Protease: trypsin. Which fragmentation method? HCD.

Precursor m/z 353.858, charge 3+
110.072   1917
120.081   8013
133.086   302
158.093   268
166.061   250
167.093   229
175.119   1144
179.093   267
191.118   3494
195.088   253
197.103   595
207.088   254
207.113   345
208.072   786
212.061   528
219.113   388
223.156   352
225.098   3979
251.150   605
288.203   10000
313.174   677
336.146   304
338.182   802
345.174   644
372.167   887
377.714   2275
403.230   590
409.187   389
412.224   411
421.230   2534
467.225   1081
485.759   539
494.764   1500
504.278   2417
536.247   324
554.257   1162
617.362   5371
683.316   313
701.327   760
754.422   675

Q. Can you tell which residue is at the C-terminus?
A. Arginine (R)

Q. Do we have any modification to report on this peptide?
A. None.

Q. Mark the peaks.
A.
175.119 y(1)
288.203 y(2)
403.230 y(3)
504.278 y(4)
617.362 y(5)
754.422 y(6)
377.714 y(6)++
421.230 y(7)++
494.764 y(8)++
219.113 b(2)
158.093 y(1)-NH3
412.224 y(7)-H2O++
485.759 y(8)-H2O++
191.118 a(2)
197.103 SH-CO internal
207.088 SH-H2O internal
223.156 HL-CO internal
225.098 SH internal
251.150 HL internal
338.182 SHL internal
372.167 FSH internal
467.225 HLTD internal
110.072 Imm-H
120.081 Imm-F

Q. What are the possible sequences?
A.
  AFSHLTDLR - confident, 99%

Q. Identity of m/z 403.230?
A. Peak m/z 403.230 -> y(3): the last 3 residues (DLR), charge 1+.

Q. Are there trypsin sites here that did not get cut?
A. No, none.

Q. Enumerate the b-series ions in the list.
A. b2.

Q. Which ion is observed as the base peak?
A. m/z 288.203 is due to y(2), that is, the last 2 residues (LR), charge 1+.